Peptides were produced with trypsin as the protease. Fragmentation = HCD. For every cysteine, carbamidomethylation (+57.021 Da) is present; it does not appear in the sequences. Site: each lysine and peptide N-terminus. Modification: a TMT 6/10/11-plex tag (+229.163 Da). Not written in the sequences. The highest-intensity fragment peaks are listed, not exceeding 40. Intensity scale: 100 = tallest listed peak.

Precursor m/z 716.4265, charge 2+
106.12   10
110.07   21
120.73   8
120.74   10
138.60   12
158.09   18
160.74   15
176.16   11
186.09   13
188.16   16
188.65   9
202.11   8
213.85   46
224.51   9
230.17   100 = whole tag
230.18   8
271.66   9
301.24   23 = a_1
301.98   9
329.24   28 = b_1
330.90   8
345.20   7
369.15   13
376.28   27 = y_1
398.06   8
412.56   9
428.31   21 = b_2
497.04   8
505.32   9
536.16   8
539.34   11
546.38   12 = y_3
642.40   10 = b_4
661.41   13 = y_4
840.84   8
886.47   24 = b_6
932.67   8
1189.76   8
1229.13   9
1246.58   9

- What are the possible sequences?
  {"VVVDEDAVK": "very high"}

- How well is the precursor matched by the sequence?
  Computed m/z 716.4266, giving -0.1 ppm error.